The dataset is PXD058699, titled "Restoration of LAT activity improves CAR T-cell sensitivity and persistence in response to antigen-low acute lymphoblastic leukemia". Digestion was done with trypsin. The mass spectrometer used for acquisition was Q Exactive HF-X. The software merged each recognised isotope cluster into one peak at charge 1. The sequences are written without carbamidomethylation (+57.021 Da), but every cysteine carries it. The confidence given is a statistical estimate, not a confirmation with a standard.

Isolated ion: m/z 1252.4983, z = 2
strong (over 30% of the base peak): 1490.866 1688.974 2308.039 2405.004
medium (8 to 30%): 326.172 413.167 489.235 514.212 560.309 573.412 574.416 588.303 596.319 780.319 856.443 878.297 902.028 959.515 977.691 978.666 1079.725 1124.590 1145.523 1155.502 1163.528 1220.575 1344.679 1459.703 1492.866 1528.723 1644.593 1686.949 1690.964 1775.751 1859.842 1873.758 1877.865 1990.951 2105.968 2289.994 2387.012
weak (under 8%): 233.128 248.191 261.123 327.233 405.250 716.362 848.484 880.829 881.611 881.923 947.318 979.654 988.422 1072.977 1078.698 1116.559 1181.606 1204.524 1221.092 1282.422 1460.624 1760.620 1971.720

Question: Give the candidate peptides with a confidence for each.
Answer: YPLDVQK(+4.03)EFGYDS(+79.97)PHDLDS(+79.97)D
Assignment confidence: 0.99
Could also be: n/a

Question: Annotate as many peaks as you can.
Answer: a2+ 233.128, b2+ 261.123, int. PLD 326.172, b4+ 489.235, a5+ 560.309, b5+ 588.303, b6+ 716.362, y7-H3PO4+ 780.319, b7+ 848.484, y7+ 878.297, b15-H3PO4++ 881.923, y8-H3PO4+ 947.318, b8-H2O+ 959.515, b16++ 988.422, b9+ 1124.590, b10+ 1181.606, y11-H3PO4+ 1282.422, b11+ 1344.679, b12+ 1459.703, b13-H3PO4+ 1528.723, b16-H3PO4+ 1877.865, b17-H3PO4+ 1990.951, b18-H3PO4+ 2105.968

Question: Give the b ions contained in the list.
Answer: b2, b4, b5, b6, b7, b9, b10, b11, b12 and b16.

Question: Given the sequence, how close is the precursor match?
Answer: Expected m/z 1252.4977; deviation +0.5 ppm.

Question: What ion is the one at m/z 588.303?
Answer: For m/z 588.303, the assignment is b5+: the first 5 residues (YPLDV), charge 1+.